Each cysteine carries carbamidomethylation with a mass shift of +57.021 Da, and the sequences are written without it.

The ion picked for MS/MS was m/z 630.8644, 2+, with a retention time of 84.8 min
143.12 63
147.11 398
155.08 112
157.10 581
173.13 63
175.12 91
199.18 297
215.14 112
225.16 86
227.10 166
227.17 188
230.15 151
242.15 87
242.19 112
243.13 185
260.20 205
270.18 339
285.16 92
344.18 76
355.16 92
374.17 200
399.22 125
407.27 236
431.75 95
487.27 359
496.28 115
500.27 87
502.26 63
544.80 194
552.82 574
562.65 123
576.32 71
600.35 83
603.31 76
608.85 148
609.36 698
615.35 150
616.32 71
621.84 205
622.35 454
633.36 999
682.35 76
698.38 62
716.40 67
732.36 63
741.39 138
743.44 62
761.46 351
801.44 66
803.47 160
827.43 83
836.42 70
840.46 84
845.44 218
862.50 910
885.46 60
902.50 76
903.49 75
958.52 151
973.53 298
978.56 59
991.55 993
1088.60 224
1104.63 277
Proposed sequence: [Carbamyl]-LLETKPEFLK
Match confidence: 99%
Alternative assignments: -
Mods: carbamylation on the N-terminus
Calculated mass: 1259.7125 Da
Mass error: +1.4 ppm
Explained intensity: 64%
Protein match: Rho GTPase-activating protein 35 (ARHGAP35, Q9NRY4)
Location: 369-378
Order not shown by the fragments: P6-E7
Peak assignments: 147.11 is y1 +K; 260.20 is y2 +L; 407.27 is y3 +F; 633.36 is y5 +PE; 761.46 is y6 +K; 862.50 is y7 +T; 431.75 is y7^2; 991.55 is y8 +E; 1104.63 is y9 +L; 552.82 is y9^2; 157.10 is b1 +[Carbamyl]-L; 270.18 is b2 +L; 399.22 is b3 +E; 500.27 is b4 +T; 615.35 is y5-18; 743.44 is y6-18; 973.53 is y8-18; 487.27 is y8-18^2; 242.19 is a2; 622.35 is precursor-17^2; 215.14 is internal LE-28; 227.10 is internal PE; 230.15 is internal TK; 243.13 is internal LE; 344.18 is internal LET; 374.17 is internal PEF

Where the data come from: Taxonomy: Homo sapiens. Sample conditions: strain: NB4; material: cells; medium: RPMI-1640; method: label-free nanoLC-MS/MS, Q Exactive, Top10 HCD. Proteolysis was carried out with trypsin. Fragmentation type: HCD.